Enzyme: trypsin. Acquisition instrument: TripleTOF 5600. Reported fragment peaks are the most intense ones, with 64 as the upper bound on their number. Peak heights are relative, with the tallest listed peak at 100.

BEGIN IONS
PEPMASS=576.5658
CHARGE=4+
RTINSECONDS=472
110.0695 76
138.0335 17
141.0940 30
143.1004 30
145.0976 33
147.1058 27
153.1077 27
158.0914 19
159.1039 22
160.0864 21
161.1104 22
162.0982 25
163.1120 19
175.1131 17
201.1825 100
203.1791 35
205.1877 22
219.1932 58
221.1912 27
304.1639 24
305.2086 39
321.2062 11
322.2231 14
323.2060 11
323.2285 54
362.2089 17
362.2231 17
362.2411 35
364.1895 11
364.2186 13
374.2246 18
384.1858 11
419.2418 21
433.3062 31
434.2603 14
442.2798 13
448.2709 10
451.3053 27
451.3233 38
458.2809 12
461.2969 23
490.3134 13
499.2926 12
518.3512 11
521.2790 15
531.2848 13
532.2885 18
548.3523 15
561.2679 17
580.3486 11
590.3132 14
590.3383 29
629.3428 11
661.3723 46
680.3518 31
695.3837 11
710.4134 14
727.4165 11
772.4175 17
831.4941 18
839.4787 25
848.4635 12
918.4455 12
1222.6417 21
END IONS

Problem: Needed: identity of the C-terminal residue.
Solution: Arginine, R.

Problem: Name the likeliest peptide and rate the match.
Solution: (+304.21)-GVEAVAIHGGK(+304.21)DQEER, high

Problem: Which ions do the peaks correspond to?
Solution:
m/z 110.07: imm. H
m/z 158.09: y1-NH3
m/z 304.16: y2
m/z 362.24: b1
m/z 433.31: a2
m/z 461.30: b2
m/z 561.27: y4
m/z 590.34: b3
m/z 680.35: y9++
m/z 772.42: y11++
m/z 831.49: b6
m/z 848.46: y13-H2O++
m/z 1222.64: y8

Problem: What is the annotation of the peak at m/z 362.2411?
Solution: m/z 362.2411 = b1; the first residue (G), charge 1+.